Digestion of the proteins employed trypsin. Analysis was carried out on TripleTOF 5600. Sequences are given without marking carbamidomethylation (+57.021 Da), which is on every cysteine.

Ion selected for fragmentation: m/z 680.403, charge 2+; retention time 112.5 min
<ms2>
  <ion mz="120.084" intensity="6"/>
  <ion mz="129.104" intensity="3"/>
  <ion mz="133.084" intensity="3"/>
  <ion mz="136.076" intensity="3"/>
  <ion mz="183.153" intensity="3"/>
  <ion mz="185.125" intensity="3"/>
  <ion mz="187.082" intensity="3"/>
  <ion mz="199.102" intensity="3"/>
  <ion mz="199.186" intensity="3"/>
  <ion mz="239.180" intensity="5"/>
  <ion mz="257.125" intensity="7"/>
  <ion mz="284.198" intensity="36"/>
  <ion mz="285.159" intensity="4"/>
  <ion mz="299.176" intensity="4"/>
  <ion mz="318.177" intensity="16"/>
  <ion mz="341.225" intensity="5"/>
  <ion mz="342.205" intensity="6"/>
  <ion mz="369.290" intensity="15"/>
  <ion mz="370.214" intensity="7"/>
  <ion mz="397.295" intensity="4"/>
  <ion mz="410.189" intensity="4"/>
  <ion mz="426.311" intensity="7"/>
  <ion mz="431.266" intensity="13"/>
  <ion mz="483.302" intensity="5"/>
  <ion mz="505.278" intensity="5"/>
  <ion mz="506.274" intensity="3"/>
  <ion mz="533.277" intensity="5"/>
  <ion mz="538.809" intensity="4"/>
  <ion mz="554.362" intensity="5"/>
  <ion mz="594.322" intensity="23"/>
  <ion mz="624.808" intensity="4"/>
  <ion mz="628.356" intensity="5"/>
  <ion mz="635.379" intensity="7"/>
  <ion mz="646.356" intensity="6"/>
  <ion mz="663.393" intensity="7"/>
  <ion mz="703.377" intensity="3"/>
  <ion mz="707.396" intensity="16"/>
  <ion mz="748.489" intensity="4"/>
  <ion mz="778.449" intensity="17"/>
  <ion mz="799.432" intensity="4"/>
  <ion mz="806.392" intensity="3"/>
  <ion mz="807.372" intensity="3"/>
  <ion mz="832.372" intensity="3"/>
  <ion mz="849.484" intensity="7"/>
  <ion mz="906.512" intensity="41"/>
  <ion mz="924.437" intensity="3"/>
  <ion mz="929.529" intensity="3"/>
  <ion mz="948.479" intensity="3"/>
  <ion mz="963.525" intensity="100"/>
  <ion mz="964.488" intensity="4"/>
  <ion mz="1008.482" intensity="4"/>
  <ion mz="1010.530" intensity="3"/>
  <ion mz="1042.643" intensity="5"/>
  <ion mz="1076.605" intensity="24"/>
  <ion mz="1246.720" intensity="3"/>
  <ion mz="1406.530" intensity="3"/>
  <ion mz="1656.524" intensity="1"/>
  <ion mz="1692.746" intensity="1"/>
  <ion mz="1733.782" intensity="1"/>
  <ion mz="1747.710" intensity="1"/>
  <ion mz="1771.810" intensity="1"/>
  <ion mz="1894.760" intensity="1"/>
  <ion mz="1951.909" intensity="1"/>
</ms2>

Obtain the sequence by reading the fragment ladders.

Precursor: m/z 680.403; charge: 2+; neutral mass: 1358.791 Da.

y ladder, starting at 19.018 for water plus a proton, read from the C-terminus:
y? 318.177: +299.159 = perhaps L/I + W (order unknown)
y? 431.266: +113.089 = L/I
y? 594.322: +163.056 = Y
y? 707.396: +113.074 = L/I
y? 778.449: +71.053 = A
y? 849.484: +71.035 = A
y? 906.512: +57.028 = G
y? 963.525: +57.013 = G
y? 1076.605: +113.080 = L/I
y? 1246.720: +170.115 = perhaps A + V, or G + L/I (order unknown)
MH+ minus the last y ion: 113.08 = L/I

b ladder (N-terminus first), start = proton (1.007):
b? 284.198: +283.191 = a stretch of undetermined residues
b? 929.529: +645.331 = a stretch of undetermined residues

Sequence with mass gaps: L<gap 170.115>LGGAALYL<gap 299.159>. L = Leu or Ile.

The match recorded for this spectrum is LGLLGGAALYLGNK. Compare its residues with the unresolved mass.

GL accounts for the 170.115 gap (calc. 170.106).
GNK accounts for the 299.159 gap (calc. 299.159).
Whole peptide: calculated 1358.792 Da, measured 1358.791.

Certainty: firm
Explained peaks: 318.177 [y3], 431.266 [y4], 594.322 [y5], 707.396 [y6], 778.449 [y7], 849.484 [y8], 906.512 [y9], 963.525 [y10], 1076.605 [y11], 538.809 [y11 2+], 1246.720 [y13], 284.198 [b3], 929.529 [b10], 1042.643 [b11], 129.104 [y1-H2O], 635.379 [b8-H2O], 257.125 [internal GGAA], 285.159 [internal LGN], 136.076 [immonium Y]